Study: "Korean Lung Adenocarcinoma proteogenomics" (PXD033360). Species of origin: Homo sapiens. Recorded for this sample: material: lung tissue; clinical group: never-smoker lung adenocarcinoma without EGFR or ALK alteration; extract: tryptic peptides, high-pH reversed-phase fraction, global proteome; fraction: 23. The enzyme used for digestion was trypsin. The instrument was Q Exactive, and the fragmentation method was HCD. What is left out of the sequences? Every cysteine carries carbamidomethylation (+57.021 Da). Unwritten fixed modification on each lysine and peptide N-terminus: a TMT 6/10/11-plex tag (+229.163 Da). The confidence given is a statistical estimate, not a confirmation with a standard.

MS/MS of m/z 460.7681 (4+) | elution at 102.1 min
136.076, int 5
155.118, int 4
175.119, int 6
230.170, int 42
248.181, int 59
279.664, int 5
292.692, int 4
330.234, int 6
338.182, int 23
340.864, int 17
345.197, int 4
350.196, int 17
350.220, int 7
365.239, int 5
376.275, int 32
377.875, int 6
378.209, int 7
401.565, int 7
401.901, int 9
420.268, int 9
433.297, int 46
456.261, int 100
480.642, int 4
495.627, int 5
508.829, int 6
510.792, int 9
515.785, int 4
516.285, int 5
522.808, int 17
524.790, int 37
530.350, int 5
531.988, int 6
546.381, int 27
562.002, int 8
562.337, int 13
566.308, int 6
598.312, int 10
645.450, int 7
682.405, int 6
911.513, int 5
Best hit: LRAEPDHM[+15.9949]VLGK, 0.99
Modifications: oxidation on M8
Precursor mass error: -0.5 ppm
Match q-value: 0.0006
Species: Homo sapiens
Stretches of unproven order: L1-E4, P5-D6
Peak labels:
376.275,y1
433.297,y2
546.381,y3
645.450,y4
350.220,b4^2
911.513,b6
456.261,b6^2
524.790,b7^2
350.196,b7^3
598.312,b8^2
682.405,b4-NH3
515.785,b7-H2O^2
230.170,intact tag
516.285,b7-H2O^2 isotope